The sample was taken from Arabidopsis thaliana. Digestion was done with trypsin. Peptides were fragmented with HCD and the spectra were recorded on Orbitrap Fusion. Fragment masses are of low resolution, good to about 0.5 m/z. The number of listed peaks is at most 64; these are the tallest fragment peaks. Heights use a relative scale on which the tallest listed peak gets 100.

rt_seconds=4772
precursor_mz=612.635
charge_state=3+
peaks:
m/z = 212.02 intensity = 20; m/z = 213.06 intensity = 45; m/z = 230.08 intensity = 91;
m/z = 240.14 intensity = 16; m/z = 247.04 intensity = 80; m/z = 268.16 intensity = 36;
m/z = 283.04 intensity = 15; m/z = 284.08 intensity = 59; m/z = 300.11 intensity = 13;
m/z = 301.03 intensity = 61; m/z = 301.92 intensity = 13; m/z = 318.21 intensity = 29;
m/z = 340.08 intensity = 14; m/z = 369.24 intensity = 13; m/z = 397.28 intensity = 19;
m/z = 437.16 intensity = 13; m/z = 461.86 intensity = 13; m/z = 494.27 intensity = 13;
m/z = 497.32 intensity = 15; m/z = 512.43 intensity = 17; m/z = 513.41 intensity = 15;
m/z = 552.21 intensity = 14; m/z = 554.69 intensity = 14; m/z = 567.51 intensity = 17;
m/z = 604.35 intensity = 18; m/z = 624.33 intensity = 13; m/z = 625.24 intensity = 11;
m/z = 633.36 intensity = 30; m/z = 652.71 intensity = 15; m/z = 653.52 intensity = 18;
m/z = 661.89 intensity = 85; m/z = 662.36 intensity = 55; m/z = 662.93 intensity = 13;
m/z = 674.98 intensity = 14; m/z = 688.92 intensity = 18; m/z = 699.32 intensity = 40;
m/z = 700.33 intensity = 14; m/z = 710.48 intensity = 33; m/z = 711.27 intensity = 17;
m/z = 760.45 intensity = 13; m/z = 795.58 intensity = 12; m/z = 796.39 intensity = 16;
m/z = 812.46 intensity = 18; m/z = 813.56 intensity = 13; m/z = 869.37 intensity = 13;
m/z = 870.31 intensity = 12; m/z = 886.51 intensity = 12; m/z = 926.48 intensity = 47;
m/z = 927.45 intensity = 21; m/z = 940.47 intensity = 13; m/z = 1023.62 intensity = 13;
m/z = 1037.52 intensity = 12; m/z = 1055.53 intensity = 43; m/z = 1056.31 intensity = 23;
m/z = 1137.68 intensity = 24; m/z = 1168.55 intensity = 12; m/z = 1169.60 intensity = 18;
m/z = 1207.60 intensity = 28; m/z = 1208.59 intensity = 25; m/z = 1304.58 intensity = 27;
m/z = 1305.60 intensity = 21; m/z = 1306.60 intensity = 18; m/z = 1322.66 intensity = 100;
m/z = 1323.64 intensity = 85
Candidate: GPIENLFDHIADPVANN
Estimated confidence: 50%
Also possible: GPIENLFDHLADPVANN (50%)
Peak identities under the best match: 230.08 -> y2-NH3, 240.14 -> a3, 247.04 -> y2, 268.16 -> b3, 300.11 -> y3-H2O, 318.21 -> y3, 369.24 -> a4, 397.28 -> b4, 494.27 -> b5-NH3, 512.43 -> b9^2, 604.35 -> b11^2, 624.33 -> b6, 661.89 -> b12^2, 700.33 -> y7, 710.48 -> b13^2, 795.58 -> b15^2, 796.39 -> y8-NH3, 886.51 -> b8, 1023.62 -> b9, 1207.60 -> b11, 1208.59 -> b11+i, 1304.58 -> b12-H2O, 1305.60 -> b12-H2O+i, 1322.66 -> b12, 1323.64 -> b12+i